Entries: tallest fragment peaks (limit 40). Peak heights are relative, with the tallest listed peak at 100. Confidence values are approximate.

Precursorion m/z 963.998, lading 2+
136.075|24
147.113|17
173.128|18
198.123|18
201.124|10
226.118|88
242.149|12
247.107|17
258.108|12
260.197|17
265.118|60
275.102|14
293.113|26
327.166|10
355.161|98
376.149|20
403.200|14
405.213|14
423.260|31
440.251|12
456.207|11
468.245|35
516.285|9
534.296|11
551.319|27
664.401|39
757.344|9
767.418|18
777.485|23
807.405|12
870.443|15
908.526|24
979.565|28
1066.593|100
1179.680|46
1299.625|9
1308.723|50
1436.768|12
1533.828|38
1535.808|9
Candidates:
1) EYTPQEISAMILQYLK [confident, 99%]
Modifications: none | Formula: C88H139N19O27S | Theoretical neutral mass: 1925.9809 Da | Cleavages seen: 14 of 15 | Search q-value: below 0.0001 | Source protein: Chaperone protein DnaK (dnaK, O06942) | Location: 83-98
Peak identities:
- 136.075: imm(Y)
- 147.113: y1
- 173.128: internal IS-CO
- 198.123: internal PQ-CO
- 201.124: internal IS
- 226.118: internal PQ
- 242.149: internal LQ
- 258.108: internal QE
- 260.197: y2
- 265.118: a2
- 275.102: b2-H2O
- 293.113: b2
- 327.166: internal TPQ
- 355.161: internal PQE
- 376.149: b3-H2O
- 403.200: internal ISAM
- 405.213: internal LQY
- 423.260: y3
- 456.207: internal TPQE
- 468.245: internal PQEI
- 534.296: y4-NH3
- 551.319: y4
- 664.401: y5
- 767.418: y13²⁺
- 777.485: y6
- 908.526: y7
- 979.565: y8
- 1066.593: y9
- 1179.680: y10
- 1308.723: y11
- 1436.768: y12
- 1533.828: y13

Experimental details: The sample was taken from Streptococcus mutans serotype C. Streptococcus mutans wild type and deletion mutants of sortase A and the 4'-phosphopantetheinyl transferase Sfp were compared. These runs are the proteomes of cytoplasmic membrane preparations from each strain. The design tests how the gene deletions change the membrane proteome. Recorded for this sample: material: cytoplasmic membrane; medium: Terleckyj defined medium; genotype: srtA deletion. Proteins were proteolysed with trypsin. Data were collected on Q Exactive HF.